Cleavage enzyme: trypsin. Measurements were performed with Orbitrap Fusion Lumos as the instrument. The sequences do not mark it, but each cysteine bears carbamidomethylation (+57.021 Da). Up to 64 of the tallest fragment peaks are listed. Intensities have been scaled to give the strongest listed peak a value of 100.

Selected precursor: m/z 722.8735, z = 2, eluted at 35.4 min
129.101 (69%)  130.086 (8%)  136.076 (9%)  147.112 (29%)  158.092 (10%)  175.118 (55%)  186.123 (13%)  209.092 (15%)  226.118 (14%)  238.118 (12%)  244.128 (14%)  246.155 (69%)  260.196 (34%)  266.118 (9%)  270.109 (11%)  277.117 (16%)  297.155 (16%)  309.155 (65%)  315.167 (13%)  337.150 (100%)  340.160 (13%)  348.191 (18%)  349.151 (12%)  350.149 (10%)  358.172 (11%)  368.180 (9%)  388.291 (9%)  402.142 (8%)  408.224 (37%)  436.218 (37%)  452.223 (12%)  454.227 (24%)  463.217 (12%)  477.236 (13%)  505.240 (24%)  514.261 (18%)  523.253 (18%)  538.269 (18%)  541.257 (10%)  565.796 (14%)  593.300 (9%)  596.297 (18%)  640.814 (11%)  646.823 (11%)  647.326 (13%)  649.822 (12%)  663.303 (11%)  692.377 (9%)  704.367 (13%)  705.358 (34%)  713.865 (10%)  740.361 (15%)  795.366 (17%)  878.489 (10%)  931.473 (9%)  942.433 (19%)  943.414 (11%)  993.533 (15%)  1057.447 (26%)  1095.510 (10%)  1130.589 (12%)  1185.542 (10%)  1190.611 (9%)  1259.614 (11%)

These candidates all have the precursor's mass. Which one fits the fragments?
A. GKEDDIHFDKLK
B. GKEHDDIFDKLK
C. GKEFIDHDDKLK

Which one? B, GKEHDDIFDKLK. Number of matched b and y ions: 13 for A, 16 for B and 12 for C.

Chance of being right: 0.99
Peaks accounted for: y1+ 147.112, y2+ 260.196, y3+ 388.291, y7+ 878.489, y8+ 993.533, y9+ 1130.589, y9++ 565.796, y10+ 1259.614, b2+ 186.123, b3+ 315.167, b4+ 452.223, b7+ 795.366, b8+ 942.433, b9+ 1057.447, b10+ 1185.542, b11++ 649.822, y1-H2O+ 129.101, y1-NH3+ 130.086, b3-H2O+ 297.155, b11-H2O++ 640.814, precursor-H2O++ 713.865